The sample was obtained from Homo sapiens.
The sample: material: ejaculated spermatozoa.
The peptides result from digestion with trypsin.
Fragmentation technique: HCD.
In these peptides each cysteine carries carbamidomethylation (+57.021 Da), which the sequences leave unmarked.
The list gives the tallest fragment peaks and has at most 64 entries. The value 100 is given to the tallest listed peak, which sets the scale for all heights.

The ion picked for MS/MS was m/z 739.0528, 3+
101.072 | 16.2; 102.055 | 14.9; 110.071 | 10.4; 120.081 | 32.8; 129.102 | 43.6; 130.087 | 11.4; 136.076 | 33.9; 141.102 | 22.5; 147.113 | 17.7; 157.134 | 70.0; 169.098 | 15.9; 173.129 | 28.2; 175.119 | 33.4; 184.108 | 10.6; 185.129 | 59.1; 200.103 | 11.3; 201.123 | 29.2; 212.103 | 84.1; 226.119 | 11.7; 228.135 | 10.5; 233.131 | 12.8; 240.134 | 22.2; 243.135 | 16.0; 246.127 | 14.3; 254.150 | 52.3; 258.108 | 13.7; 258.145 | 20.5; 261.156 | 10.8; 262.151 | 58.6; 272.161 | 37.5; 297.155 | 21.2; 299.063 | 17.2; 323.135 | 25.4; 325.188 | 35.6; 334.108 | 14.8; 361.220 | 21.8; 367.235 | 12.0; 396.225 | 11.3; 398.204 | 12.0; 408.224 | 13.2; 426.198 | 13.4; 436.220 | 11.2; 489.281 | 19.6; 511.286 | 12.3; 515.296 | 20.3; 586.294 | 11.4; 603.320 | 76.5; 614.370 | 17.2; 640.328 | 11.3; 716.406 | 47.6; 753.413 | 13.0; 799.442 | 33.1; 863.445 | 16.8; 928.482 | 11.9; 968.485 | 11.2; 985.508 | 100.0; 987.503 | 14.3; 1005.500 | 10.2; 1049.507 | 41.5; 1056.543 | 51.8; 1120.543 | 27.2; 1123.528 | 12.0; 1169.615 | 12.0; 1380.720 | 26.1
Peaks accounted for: 985.508 is y9-64, 603.320 is y5, 157.134 is a2, 185.129 is b2, 262.151 is y2, 254.150 is b3-18, 1056.543 is y10-64, 716.406 is y6, 1049.507 is y9, 272.161 is b3, 325.188 is internal PNL, 175.119 is y1, 799.442 is y7-64, 1120.543 is y10, 1380.720 is y13-64, 240.134 is internal SLG-18, 361.220 is y3, 258.145 is internal SLG, 489.281 is y4, 863.445 is y7, 101.072 is imm(Q), 102.055 is imm(E), 334.108 is internal GEM[+15.9949], 258.108 is internal AGE, 753.413 is b8-18, 511.286 is b6-18, 367.235 is b4-18, 928.482 is y8-64, 586.294 is y5-17, 396.225 is internal PNLA
Best match: ALSLGSLEPNLAGEM[+15.9949]INQVSR (almost certain)
Calculated monoisotopic mass: 2214.1314 Da
Mass error: +2.3 ppm
Precursor neutral mass: 2214.137 Da
Residues the ladder does not order: A1-L2, L4-L11, G13-E14